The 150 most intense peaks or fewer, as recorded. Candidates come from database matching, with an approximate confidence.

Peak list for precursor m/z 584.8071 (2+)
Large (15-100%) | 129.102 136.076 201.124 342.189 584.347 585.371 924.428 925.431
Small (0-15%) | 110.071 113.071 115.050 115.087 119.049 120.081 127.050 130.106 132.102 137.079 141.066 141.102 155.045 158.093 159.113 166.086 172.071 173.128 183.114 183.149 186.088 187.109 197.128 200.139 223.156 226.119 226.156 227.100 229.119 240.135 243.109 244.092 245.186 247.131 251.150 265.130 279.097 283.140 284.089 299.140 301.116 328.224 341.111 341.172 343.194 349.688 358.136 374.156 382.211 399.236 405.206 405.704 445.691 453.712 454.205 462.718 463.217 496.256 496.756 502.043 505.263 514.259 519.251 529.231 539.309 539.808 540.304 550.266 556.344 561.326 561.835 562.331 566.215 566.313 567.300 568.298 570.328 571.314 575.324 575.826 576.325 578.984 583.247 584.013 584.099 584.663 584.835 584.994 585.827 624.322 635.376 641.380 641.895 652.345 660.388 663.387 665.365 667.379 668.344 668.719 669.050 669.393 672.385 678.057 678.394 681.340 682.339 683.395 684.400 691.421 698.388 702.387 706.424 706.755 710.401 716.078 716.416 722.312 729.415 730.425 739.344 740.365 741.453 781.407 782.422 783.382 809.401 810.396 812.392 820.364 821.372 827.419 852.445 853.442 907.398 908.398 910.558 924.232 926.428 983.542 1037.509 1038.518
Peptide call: NARPQGGQDIL - confident
Calculated monoisotopic mass: 1167.5996 Da | Share of listed intensity explained: 50% | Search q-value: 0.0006 | Source protein: RuvB-like 1 (RUVBL1, Q9Y265) | Neutral mass: 1167.600 Da | Order not shown by the fragments: N1-A2, P4-Q5
Fragment assignments:
| m/z | ion |
|---|---|
| 132.102 | y1 |
| 245.186 | y2 |
| 827.419 | y8 |
| 186.088 | b2 |
| 342.189 | b3 |
| 567.300 | b5 |
| 624.322 | b6 |
| 681.340 | b7 |
| 341.172 | b7++ |
| 809.401 | b8 |
| 405.206 | b8++ |
| 924.428 | b9 |
| 462.718 | b9++ |
| 1037.509 | b10 |
| 907.398 | b9-NH3 |
| 453.712 | b9-H2O++ |
| 454.205 | b9-NH3++ |
| 158.093 | a2 |
| 539.309 | a5 |
| 781.407 | a8 |
| 115.050 | internal GG |
| 201.124 | internal DI-CO |
| 226.119 | internal PQ |
| 229.119 | internal DI |
| 243.109 | internal QGG |
| 244.092 | internal QD |
| 283.140 | internal PQG |
| 301.116 | internal GQD |
| 358.136 | internal GGQD |
| 583.247 | internal PQGGQD |
| 343.194 | b3 13C |
| 405.704 | b8++ 13C |
| 463.217 | b9++ 13C |
| 568.298 | b5 13C |
| 682.339 | b7 13C |
| 908.398 | b9-NH3 13C |
| 925.431 | b9 13C |
| 926.428 | b9 13C2 |
| 1038.518 | b10 13C |

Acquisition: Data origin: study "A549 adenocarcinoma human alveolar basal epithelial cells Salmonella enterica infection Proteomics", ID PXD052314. Species in the dataset: Escherichia coli and Homo sapiens. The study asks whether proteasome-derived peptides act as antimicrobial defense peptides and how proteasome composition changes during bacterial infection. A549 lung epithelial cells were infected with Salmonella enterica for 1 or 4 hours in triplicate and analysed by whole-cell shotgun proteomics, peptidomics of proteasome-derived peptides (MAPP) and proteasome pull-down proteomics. Recorded for this sample: strain: A549; material: cells. The peptides went into the measurement without being digested by a protease. Setup: Orbitrap Exploris 480, HCD.